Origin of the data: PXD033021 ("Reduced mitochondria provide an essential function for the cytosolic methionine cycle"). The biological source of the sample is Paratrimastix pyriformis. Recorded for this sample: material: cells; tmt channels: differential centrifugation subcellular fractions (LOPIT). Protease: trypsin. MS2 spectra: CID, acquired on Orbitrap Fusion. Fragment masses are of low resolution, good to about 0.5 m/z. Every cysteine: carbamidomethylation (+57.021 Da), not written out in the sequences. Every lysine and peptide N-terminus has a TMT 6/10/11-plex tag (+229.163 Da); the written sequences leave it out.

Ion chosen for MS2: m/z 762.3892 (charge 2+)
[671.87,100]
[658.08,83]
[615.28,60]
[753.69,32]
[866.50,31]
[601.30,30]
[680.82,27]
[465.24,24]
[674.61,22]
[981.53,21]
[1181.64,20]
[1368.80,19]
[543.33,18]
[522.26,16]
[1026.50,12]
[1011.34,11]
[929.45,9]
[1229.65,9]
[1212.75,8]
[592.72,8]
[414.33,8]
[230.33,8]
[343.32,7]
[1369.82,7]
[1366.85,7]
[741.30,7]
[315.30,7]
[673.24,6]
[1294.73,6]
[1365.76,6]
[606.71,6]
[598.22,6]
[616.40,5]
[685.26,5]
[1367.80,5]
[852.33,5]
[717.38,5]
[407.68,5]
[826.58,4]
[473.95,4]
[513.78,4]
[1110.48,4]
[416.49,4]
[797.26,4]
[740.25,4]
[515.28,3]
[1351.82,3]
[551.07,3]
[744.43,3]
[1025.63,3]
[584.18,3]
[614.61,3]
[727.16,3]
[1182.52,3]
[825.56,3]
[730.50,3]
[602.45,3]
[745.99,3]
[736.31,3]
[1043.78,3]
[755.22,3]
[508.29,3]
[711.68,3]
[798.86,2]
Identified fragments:
315.30,a1
343.32,b1
414.33,b2
465.24,b6++
515.28,a3
522.26,b7++
543.33,b3
615.28,b8++
671.87,b9++
753.69,p-H2O++
866.50,y6
929.45,b6
981.53,y7
1025.63,b7-H2O
1026.50,b7-NH3
1110.48,y8
1181.64,y9
1182.52,y9 M+1
1212.75,b8-NH3
1229.65,b8
Best hit: IAEDRDNWIY
Confidence: almost certain, 99%
Modified residues: only the fixed ones
Molecular formula: C66[13C]4H103N16[15N]O21
Calculated mass: 1522.7619 Da
Precursor mass error: +1.3 ppm
Bond coverage: 8 of 9
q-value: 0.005
Termini: one end was not made by the enzyme
Order not shown by the fragments: R5-D6